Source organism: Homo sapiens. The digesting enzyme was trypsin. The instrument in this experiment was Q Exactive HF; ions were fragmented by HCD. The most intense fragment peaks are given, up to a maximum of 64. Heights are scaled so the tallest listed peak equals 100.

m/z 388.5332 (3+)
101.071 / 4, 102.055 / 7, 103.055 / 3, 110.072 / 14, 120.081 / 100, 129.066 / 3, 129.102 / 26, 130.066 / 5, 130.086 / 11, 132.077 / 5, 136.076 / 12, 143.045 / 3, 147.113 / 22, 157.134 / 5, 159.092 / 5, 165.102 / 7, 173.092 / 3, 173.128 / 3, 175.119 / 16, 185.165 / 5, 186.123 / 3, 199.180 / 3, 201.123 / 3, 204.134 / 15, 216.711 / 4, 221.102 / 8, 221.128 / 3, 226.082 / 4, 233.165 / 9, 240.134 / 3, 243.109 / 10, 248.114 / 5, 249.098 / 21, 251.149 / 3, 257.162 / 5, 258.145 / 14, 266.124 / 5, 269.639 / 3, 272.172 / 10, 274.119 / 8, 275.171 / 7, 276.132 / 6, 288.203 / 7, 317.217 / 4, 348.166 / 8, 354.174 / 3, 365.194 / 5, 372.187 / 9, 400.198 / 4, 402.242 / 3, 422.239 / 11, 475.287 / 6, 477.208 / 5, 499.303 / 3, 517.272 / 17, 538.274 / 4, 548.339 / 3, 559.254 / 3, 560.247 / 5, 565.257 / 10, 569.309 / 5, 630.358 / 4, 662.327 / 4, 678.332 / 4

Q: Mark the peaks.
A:
mz,ion
147.113,y1
275.171,y2
422.239,y3
569.309,y4
400.198,y6^2+
266.124,b2
365.194,b3
129.102,y1-18
130.086,y1-17
257.162,y2-18
258.145,y2-17
248.114,b2-18
249.098,b2-17
348.166,b3-17
477.208,b4-17
101.071,a1
276.132,int(FQ)
102.055,imm E
110.072,imm H
120.081,imm F

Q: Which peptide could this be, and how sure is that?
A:
  QHVETFFQK	high

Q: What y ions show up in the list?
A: y1, y2, y3, y4 and y6.